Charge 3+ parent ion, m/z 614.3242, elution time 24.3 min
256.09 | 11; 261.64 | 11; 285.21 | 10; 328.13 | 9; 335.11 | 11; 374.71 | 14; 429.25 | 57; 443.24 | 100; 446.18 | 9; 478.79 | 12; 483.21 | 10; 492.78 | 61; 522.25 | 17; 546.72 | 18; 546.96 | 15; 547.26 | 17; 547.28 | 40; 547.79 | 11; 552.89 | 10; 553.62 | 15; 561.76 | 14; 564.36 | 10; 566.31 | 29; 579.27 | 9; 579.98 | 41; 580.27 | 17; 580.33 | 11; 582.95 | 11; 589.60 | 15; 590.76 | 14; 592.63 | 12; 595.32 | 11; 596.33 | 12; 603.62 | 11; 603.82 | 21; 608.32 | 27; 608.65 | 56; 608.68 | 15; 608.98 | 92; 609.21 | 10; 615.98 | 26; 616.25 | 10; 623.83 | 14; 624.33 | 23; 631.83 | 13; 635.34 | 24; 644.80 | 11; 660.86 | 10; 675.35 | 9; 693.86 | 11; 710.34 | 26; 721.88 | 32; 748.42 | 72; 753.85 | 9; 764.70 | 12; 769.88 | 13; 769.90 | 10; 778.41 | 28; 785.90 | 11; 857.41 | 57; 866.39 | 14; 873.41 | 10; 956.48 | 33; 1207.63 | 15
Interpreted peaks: 595.32 -> y4+; 710.34 -> y5+ +D; 857.41 -> y6+ +F; 956.48 -> y7+ +V; 547.28 -> y8++ +H; 603.82 -> y9++ +L; 785.90 -> y12++ +NHL; 522.25 -> b4+; 635.34 -> b5+ +L; 748.42 -> b6+ +L; 374.71 -> b6++; 443.24 -> b7++ +H; 492.78 -> b8++ +V; 566.31 -> b9++ +F; 623.83 -> b10++ +D; 769.88 -> b12++ +EY; 608.32 -> precursor-H2O+++; 608.65 -> precursor-NH3+++; 608.98 -> precursor-NH3+++ isotope
Sequences that fit:
- NRNHLLHVFDEYKR | almost certain
Elemental formula: C82H125N27O22; Calculated monoisotopic mass: 1839.9492 Da; Precursor mass error: +0.8 ppm; Explained intensity: 52%

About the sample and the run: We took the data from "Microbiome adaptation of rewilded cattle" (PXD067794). Sample source (organism): Bos taurus. The digesting enzyme was trypsin. The instrument in this experiment was timsTOF Pro.